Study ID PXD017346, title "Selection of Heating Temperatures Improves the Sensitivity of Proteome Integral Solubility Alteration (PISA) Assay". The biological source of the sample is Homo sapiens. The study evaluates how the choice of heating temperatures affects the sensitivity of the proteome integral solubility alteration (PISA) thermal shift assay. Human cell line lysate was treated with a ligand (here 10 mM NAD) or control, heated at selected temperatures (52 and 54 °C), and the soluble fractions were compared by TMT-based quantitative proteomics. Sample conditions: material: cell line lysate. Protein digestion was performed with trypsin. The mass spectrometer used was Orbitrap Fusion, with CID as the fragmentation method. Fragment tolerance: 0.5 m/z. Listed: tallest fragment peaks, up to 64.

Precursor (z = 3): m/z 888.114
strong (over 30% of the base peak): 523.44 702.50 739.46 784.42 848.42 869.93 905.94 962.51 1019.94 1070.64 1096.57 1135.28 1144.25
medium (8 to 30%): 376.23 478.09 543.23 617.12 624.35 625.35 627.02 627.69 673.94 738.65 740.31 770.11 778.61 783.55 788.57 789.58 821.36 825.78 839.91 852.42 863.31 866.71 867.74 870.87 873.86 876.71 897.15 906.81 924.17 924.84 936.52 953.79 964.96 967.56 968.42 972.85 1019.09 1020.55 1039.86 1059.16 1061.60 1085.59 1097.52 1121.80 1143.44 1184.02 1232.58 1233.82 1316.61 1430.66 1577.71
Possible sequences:
  [+229.1629]-EHMPTFLFNGYEDLDTFK[+229.1629]	0.99
Modifications: a TMT 6/10/11-plex tag on the N-terminus and a TMT 6/10/11-plex tag on K18
Formula: C118[13C]8H182N24[15N]2O35S
Intensity explained: 64%
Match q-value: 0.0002
Source protein: SAM and SH3 domain-containing protein 1 (SASH1, O94885)
Taxon: Homo sapiens
Ion assignments:
y1+	376.23
y2+	523.44
b7++	543.23
y3+	624.35
y3+ isotope	625.35
b9++	673.94
b10++	702.50
y4+	739.46
y4+ isotope	740.31
y11++	789.58
b12++	848.42
y5+	852.42
b13++	905.94
b14++	962.51
y6+	967.56
y6+ isotope	968.42
b15++	1019.94
b16-H2O++	1061.60
b16++	1070.64
b7+	1085.59
y7+	1096.57
y7+ isotope	1097.52
b17-H2O++	1135.28
b17++	1144.25
b8+	1232.58
y9+	1316.61
y10+	1430.66
y11+	1577.71